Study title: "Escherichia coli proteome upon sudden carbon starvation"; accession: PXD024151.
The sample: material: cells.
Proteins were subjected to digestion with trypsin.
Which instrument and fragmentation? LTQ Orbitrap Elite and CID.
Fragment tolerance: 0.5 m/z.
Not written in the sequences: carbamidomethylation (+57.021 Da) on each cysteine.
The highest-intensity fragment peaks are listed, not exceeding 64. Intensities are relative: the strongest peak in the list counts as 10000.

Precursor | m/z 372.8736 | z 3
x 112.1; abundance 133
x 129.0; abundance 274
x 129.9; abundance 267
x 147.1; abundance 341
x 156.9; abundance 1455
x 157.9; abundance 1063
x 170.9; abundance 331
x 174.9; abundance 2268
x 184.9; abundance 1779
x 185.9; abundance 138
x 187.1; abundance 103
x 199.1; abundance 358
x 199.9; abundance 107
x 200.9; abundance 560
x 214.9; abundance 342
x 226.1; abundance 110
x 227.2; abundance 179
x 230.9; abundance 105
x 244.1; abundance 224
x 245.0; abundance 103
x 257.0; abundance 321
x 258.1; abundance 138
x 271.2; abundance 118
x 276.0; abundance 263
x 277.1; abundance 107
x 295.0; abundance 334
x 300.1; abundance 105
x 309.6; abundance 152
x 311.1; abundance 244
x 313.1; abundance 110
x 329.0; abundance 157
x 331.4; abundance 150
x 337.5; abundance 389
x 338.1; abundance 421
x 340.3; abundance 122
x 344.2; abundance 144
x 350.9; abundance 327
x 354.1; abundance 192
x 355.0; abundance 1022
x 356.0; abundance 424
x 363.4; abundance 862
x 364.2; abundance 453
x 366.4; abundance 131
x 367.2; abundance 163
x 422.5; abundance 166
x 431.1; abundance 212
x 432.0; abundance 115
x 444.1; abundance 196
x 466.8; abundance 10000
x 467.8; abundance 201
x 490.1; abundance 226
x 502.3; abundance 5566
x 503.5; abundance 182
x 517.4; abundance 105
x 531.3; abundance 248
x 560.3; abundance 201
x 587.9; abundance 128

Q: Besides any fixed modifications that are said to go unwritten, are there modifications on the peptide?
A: Negative.

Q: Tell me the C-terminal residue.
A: That is arginine (R).

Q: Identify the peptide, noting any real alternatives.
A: LAAQDKDVTR (confidence 99%)

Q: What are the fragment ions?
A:
174.9  y1
276.0  y2
490.1  y4
431.1  y7(2+)
466.8  y8(2+)
502.3  y9(2+)
184.9  b2
156.9  a2 or y1-H2O

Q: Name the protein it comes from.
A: Penicillin-insensitive murein endopeptidase (mepA, Q8XCQ5), residues 166 to 175.